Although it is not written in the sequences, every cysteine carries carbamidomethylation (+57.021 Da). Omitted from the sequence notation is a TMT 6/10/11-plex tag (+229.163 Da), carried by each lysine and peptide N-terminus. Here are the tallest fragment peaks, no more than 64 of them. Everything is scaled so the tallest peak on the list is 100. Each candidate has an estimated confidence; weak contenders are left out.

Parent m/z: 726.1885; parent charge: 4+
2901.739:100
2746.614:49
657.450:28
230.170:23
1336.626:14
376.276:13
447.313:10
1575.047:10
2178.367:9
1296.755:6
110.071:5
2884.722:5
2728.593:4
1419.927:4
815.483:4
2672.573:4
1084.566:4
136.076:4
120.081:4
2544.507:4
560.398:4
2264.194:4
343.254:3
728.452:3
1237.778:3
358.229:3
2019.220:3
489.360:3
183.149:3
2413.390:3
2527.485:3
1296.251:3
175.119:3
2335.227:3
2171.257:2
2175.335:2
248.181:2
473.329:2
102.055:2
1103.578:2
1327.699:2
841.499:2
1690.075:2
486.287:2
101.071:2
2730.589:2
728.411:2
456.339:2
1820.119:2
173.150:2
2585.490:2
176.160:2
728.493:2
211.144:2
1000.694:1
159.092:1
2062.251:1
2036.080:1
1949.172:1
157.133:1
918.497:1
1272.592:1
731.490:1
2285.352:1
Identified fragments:
101.071 → Imm-Q
102.055 → Imm-E
230.170 → tag ion
358.229 → b(1)
376.276 → y(1)
486.287 → b(2)
489.360 → y(2)
728.411 → b(4)
731.490 → y(4)
841.499 → b(5)
1327.699 → b(9)
1575.047 → y(7)
1690.075 → y(8)
2171.257 → b(12)
2285.352 → y(13)-H2O
2413.390 → b(14)
2527.485 → y(15)-NH3
2544.507 → y(15)
2901.739 → prec
Ranked matches:
  QQLELLEEDKKELELK: 0.90
Precursor error: +0.1 ppm
Protein: Shootin-1 (SHTN1, A0MZ66)
Residues: 308-323
Species: Homo sapiens
Order taken from the database: L3-E4, L6-E8, K10-E12, L13-E14

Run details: Sample origin: Homo sapiens. The digesting enzyme was trypsin. Data were collected on Q Exactive HF-X. Fragment peaks have been charge-reduced to 1+ wherever their charge could be determined.